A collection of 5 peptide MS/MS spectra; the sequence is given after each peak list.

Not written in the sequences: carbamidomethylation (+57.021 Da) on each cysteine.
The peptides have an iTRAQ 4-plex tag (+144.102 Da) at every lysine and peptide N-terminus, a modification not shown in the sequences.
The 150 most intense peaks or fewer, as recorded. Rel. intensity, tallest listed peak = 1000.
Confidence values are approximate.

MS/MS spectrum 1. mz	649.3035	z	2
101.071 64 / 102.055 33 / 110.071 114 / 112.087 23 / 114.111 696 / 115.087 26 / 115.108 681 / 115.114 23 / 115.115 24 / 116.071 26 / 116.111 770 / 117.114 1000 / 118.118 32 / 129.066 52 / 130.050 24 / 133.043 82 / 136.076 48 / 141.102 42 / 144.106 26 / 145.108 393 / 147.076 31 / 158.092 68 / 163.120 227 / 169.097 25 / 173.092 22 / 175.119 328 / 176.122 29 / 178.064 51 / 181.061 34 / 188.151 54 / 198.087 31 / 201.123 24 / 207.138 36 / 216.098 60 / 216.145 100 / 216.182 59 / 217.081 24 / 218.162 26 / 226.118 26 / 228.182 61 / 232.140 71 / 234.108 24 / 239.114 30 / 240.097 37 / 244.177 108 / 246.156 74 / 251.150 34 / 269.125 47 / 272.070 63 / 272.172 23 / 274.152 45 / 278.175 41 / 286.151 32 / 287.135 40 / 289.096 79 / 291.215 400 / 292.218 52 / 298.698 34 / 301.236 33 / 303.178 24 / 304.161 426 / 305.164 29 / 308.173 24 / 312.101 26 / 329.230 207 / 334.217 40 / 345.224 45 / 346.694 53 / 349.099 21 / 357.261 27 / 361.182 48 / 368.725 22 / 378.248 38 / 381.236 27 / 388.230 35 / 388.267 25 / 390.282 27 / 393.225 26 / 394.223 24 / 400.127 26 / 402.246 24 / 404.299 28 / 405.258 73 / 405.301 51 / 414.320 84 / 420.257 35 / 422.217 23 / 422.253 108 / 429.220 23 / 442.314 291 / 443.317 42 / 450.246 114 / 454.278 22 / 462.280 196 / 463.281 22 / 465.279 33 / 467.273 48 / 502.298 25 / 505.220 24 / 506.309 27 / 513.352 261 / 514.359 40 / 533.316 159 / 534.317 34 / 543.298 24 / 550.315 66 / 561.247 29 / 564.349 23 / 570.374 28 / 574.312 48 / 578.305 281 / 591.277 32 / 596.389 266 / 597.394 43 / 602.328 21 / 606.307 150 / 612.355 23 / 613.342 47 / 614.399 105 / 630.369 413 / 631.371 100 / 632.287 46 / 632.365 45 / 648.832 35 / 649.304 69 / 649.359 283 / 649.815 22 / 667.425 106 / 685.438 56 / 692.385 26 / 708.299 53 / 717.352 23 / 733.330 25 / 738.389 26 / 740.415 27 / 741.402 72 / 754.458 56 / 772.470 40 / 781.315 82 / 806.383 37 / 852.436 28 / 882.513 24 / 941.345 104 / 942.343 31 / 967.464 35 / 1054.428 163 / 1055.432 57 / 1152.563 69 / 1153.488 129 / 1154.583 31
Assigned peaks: 175.119 y1 | 304.161 y2 | 781.315 y7 | 941.345 y8 | 1054.428 y9 | 244.177 b1 | 357.261 b2 | 574.312 b4 | 158.092 y1-NH3 | 286.151 y2-H2O | 287.135 y2-NH3 | 216.182 a1 | 649.304 prec^2 | 102.055 E immonium | 112.087 R-NH3 immonium | 133.043 C(cam) immonium | 145.108 intact tag | 114.111 reporter ion | 115.108 reporter ion | 115.114 reporter ion | 115.115 reporter ion | 116.111 reporter ion | 117.114 reporter ion | 118.118 reporter ion isotope | 176.122 y1 isotope | 305.164 y2 isotope | 942.343 y8 isotope | 1055.432 y9 isotope
Peptide call: VLCGMSSDER
Assignment confidence: firm
Mods: only the fixed ones | Formula: C48[13C]3H88N15[15N]O19S2 | Share of listed intensity explained: 41% | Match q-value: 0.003 | Precursor neutral mass: 1296.592 Da

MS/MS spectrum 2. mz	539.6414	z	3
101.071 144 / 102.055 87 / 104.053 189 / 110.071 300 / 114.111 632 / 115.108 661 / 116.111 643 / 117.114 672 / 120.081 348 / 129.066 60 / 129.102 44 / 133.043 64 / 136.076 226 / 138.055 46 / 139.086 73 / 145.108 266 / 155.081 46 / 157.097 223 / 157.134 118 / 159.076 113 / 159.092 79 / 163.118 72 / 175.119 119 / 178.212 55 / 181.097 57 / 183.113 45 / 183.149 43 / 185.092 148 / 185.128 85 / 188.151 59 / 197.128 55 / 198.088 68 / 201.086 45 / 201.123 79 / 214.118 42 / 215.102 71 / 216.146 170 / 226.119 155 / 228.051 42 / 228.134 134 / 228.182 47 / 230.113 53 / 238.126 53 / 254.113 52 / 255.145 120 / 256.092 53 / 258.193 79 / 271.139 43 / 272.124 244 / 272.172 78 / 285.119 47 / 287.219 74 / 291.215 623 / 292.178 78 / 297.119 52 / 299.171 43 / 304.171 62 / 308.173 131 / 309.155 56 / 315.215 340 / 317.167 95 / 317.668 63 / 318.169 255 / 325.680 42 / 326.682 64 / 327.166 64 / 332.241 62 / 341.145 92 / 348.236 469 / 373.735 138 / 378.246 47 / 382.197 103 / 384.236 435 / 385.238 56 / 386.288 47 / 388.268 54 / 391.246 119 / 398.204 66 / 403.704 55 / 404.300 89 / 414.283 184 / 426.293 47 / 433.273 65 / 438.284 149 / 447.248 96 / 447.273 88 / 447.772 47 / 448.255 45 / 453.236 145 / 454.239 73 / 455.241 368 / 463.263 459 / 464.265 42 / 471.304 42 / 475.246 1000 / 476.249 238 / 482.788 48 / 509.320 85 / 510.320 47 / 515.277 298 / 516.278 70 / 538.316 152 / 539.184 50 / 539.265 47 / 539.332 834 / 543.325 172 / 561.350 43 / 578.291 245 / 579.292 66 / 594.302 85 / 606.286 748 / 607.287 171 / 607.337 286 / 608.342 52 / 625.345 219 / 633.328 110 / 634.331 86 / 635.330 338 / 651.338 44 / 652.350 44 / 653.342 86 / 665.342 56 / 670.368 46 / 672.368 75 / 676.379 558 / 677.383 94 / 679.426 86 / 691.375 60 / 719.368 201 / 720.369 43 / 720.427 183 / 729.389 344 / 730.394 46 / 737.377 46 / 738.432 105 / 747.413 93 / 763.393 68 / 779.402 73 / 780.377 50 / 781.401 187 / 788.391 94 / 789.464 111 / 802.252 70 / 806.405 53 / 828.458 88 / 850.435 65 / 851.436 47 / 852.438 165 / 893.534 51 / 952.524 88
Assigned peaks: 175.119 y1 | 272.172 y2 | 543.325 y5 | 672.368 y6 | 729.389 y7 | 828.458 y8 | 315.215 b2 | 414.283 b3 | 561.350 b4 | 676.379 b5 | 789.464 b6 | 255.145 y2-NH3 | 287.219 a2 | 386.288 a3 | 102.055 E immonium | 120.081 F immonium | 145.108 intact tag | 114.111 reporter ion | 115.108 reporter ion | 116.111 reporter ion | 117.114 reporter ion | 677.383 b5 isotope | 730.394 y7 isotope
Peptide call: GLVFDIVGEGTLPR
Assignment confidence: firm
Mods: only the fixed ones | Formula: C71[13C]3H121N18[15N]O21 | Share of listed intensity explained: 26% | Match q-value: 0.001 | Precursor neutral mass: 1615.902 Da

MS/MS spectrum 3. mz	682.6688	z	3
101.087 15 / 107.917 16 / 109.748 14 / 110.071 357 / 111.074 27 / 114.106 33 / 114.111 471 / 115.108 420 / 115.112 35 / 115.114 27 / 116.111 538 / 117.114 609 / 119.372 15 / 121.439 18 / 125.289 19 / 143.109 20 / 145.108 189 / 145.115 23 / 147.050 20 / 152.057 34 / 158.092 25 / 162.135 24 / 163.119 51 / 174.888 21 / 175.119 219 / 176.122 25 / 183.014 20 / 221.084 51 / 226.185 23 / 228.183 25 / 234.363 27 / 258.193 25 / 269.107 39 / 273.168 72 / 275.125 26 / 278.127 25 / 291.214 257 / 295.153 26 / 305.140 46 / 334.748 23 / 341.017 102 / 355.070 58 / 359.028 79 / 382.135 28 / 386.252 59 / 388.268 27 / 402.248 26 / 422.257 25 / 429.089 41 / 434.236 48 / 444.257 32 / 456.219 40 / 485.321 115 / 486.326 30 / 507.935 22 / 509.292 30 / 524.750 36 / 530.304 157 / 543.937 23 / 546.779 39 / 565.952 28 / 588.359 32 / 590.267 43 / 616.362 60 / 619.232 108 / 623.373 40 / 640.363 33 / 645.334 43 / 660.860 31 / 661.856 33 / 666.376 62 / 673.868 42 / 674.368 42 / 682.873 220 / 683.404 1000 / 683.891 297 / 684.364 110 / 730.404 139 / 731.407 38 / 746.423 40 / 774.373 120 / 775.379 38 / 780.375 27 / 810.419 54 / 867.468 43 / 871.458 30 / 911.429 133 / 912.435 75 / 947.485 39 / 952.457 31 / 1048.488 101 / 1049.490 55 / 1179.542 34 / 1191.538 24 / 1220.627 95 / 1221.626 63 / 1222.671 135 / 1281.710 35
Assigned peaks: 175.119 y1 | 402.248 y3 | 530.304 y4 | 645.334 y5 | 774.373 y6 | 911.429 y7 | 456.219 y7^2 | 1048.488 y8 | 524.750 y8^2 | 1179.542 y9 | 590.267 y9^2 | 273.168 b1 | 386.252 b2 | 485.321 b3 | 616.362 b4 | 730.404 b5 | 867.468 b6 | 434.236 b6^2 | 158.092 y1-NH3 | 269.107 int. HM | 275.125 int. HH | 382.135 int. HED | 110.071 H immonium | 145.108 intact tag | 114.106 reporter ion | 114.111 reporter ion | 115.108 reporter ion | 115.112 reporter ion | 115.114 reporter ion | 116.111 reporter ion | 117.114 reporter ion | 111.074 H immonium isotope | 176.122 y1 isotope | 486.326 b3 isotope | 731.407 b5 isotope | 775.379 y6 isotope | 912.435 y7 isotope | 1049.490 y8 isotope
Peptide call: QLVMNHMHHEDQQVR
Assignment confidence: firm
Mods: only the fixed ones | Formula: C82[13C]3H136N29[15N]O25S2 | Share of listed intensity explained: 54% | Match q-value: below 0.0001 | Precursor neutral mass: 2044.985 Da

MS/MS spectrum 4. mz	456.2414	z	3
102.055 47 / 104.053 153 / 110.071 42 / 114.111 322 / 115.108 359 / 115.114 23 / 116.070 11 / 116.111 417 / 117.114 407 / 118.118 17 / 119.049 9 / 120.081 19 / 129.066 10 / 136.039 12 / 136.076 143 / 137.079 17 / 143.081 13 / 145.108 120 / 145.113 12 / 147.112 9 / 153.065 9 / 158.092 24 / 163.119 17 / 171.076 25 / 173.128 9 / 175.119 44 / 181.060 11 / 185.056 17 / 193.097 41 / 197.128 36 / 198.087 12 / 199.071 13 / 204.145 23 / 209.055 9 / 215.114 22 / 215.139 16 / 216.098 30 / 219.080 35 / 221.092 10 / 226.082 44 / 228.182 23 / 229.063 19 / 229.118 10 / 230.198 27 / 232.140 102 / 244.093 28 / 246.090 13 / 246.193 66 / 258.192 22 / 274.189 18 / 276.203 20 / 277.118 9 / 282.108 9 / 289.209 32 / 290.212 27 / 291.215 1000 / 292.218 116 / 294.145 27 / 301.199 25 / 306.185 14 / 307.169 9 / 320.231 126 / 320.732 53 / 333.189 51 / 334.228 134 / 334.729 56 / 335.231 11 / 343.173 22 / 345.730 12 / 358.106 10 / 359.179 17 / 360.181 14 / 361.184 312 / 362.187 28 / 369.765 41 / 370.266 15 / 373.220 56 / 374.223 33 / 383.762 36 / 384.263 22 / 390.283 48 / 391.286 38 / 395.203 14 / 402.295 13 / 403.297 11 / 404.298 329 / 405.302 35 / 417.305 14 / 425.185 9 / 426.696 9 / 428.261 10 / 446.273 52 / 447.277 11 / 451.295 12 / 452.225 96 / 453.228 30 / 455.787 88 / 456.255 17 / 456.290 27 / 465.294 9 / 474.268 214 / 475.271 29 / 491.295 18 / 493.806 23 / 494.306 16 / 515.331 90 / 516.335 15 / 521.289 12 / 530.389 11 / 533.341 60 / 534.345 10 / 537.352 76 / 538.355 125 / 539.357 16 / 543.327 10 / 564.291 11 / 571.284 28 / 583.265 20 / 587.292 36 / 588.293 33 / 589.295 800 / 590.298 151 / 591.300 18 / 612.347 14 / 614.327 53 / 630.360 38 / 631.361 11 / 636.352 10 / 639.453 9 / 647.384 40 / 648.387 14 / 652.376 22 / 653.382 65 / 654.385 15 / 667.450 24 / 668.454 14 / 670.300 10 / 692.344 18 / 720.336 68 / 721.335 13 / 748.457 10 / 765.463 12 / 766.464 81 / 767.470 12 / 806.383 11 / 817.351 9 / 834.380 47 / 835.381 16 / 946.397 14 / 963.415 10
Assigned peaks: 291.215 y1 | 404.298 y2 | 533.341 y3 | 647.384 y4 | 232.140 b1 | 361.184 b2 | 474.268 b3 | 589.295 b4 | 720.336 b5 | 834.380 b6 | 963.415 b7 | 274.189 y1-NH3 | 515.331 y3-H2O | 630.360 y4-NH3 | 343.173 b2-H2O | 571.284 b4-H2O | 817.351 b6-NH3 | 946.397 b7-NH3 | 204.145 a1 | 333.189 a2 | 446.273 a3 | 692.344 a5 | 806.383 a6 | 216.098 int. NE-CO | 226.082 int. NE-H2O | 229.118 int. ID | 244.093 int. NE | 246.090 int. MN | 102.055 E immonium | 104.053 M immonium | 145.108 intact tag | 114.111 reporter ion | 115.108 reporter ion | 115.114 reporter ion | 116.111 reporter ion | 117.114 reporter ion | 118.118 reporter ion isotope | 292.218 y1 isotope | 362.187 b2 isotope | 405.302 y2 isotope | 447.277 a3 isotope | 475.271 b3 isotope | 516.335 y3-H2O isotope | 534.345 y3 isotope | 590.298 b4 isotope | 591.300 b4 2nd isotope | 631.361 y4-NH3 isotope | 648.387 y4 isotope | 721.335 b5 isotope | 835.381 b6 isotope
Peptide call: SEIDMNEIK
Assignment confidence: firm
Mods: only the fixed ones | Formula: C52[13C]6H99N13[15N]2O20S | Share of listed intensity explained: 67% | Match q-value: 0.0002 | Precursor neutral mass: 1365.702 Da

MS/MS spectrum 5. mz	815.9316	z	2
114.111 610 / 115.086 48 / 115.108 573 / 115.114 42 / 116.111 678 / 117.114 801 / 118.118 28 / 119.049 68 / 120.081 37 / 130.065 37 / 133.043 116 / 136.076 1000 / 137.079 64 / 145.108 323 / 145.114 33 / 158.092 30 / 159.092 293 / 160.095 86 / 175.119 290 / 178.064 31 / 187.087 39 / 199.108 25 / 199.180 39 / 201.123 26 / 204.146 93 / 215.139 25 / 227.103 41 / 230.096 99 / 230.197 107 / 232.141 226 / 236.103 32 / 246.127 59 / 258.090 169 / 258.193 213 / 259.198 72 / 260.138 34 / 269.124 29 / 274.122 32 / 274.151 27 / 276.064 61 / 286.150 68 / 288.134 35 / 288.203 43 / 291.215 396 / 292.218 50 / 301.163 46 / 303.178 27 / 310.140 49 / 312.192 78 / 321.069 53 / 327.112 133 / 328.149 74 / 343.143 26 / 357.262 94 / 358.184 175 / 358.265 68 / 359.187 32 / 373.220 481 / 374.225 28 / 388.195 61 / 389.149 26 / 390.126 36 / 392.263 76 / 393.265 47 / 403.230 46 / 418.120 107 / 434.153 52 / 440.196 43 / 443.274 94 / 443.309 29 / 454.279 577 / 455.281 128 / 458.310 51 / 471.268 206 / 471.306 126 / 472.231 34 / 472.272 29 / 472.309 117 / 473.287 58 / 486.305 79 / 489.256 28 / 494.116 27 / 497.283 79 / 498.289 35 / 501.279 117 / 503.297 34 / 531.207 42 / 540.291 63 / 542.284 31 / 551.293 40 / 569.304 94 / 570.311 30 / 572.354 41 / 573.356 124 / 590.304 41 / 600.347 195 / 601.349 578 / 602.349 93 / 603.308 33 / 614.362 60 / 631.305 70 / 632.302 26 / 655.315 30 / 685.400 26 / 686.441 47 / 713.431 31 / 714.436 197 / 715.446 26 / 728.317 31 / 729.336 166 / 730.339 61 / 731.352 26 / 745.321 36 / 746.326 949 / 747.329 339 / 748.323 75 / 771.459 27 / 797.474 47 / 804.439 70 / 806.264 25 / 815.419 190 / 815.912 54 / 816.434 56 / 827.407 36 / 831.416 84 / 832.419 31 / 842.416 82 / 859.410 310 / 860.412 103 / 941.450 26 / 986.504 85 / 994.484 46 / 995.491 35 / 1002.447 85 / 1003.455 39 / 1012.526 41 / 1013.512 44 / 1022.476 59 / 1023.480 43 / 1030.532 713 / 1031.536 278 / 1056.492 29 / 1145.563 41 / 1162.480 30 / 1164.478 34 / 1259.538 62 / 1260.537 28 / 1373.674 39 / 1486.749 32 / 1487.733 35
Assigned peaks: 175.119 y1 | 303.178 y2 | 489.256 y3 | 590.304 y4 | 804.439 y6 | 1030.532 y8 | 1145.563 y9 | 1373.674 y11 | 258.193 b1 | 373.220 b2 | 486.305 b3 | 158.092 y1-NH3 | 286.150 y2-NH3 | 472.231 y3-NH3 | 1012.526 y8-H2O | 1013.512 y8-NH3 | 230.197 a1 | 458.310 a3 | 310.140 int. PET-H2O | 328.149 int. PET | 542.284 int. PETIT | 159.092 W immonium | 145.108 intact tag | 114.111 reporter ion | 115.108 reporter ion | 115.114 reporter ion | 116.111 reporter ion | 117.114 reporter ion | 118.118 reporter ion isotope | 160.095 W immonium isotope | 259.198 b1 isotope | 374.225 b2 isotope | 1031.536 y8 isotope
Peptide call: LDIDPETITWQR
Assignment confidence: firm
Mods: only the fixed ones | Formula: C70[13C]3H115N18[15N]O23 | Share of listed intensity explained: 36% | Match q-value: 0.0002 | Precursor neutral mass: 1629.849 Da

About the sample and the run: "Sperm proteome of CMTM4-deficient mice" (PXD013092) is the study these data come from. Sample source (organism): Mus musculus. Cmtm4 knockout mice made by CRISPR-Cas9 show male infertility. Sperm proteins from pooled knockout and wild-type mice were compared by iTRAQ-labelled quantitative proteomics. Recorded for this sample: material: sperm; itraq mix: Cmtm4 knockout and wild type. Proteins were digested with trypsin. Instrument = Q Exactive.